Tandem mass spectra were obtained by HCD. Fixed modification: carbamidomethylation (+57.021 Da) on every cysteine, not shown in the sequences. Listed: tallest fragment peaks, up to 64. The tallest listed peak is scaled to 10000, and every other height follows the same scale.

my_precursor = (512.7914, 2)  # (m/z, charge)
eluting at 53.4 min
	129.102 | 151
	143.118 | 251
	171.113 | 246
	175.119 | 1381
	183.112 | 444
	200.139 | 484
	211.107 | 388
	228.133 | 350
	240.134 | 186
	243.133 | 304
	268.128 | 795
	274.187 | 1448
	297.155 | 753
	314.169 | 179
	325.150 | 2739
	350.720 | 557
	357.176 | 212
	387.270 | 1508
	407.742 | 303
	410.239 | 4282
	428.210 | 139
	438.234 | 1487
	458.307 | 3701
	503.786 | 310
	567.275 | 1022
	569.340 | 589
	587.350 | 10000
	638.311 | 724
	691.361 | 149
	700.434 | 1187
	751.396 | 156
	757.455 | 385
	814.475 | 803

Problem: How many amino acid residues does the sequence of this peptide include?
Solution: Residue count: 10.

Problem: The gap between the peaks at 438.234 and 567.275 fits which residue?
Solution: The separation is 129.041, consistent with glutamate (E) at residue mass 129.043.

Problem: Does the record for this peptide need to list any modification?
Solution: Yes, the following: cyclisation to pyroglutamate on the N-terminus.

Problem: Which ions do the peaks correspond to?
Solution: 143.118 internal GI-CO; 171.113 internal GI; 175.119 y1; 183.112 a2; 211.107 b2; 228.133 internal GGI; 240.134 a3; 243.133 internal IE; 268.128 b3; 274.187 y2; 297.155 a4; 314.169 internal IEA; 325.150 b4; 350.720 y6(2+); 357.176 internal GGIE; 387.270 y3; 407.742 y8(2+); 410.239 a5; 438.234 b5; 458.307 y4; 503.786 precursor-H2O(2+); 567.275 b6; 569.340 y5-H2O; 587.350 y5; 638.311 b7; 700.434 y6; 751.396 b8; 757.455 y7; 814.475 y8

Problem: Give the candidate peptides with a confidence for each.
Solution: (pyro)-QVGGIEALVR (prob. 99%)

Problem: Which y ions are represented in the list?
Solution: y1, y2, y3, y4, y5, y6, y7 and y8.

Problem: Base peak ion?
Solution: m/z: 587.350 | Ion: y5 | Description: the last 5 residues (EALVR), charge 1+